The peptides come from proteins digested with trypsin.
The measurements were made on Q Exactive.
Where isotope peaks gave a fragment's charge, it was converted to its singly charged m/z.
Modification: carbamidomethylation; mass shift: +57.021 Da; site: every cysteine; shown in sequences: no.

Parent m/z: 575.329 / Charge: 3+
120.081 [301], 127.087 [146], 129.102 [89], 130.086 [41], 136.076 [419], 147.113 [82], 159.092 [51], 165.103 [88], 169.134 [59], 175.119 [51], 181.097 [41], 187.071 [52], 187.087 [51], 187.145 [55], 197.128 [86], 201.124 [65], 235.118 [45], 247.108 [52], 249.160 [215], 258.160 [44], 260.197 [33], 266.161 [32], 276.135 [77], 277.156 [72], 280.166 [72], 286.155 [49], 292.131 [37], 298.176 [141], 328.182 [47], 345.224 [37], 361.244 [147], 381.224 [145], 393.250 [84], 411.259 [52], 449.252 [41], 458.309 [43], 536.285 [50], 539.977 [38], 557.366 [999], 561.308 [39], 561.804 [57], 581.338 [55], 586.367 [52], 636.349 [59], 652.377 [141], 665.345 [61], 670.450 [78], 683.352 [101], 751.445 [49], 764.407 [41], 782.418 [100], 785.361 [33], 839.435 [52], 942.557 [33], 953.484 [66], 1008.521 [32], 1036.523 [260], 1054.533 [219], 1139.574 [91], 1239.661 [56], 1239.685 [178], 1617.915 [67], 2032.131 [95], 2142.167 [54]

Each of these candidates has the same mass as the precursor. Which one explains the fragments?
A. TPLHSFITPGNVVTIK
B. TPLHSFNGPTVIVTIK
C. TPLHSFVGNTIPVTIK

Pick C, TPLHSFVGNTIPVTIK. Matched fragment ions of the b and y series: 6 for A, 6 for B and 13 for C.

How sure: 0.99
Fragment matches: 120.08 Imm-F, 129.10 y(1)-H2O, 130.09 y(1)-NH3, 147.11 y(1), 169.13 internal-PV-CO, 181.10 b(2)-H2O, 197.13 internal-PV, 201.12 internal-VT, 260.20 y(2), 280.17 internal-PVT-H2O, 298.18 internal-PVT, 361.24 y(3), 411.26 internal-TIPV, 449.25 b(4), 536.29 b(5), 557.37 y(5), 665.35 b(6)-H2O, 670.45 y(6), 683.35 b(6), 764.41 b(7)-H2O, 782.42 b(7), 839.44 b(8), 942.56 y(9), 953.48 b(9), 1036.52 b(10)-H2O, 1054.53 b(10)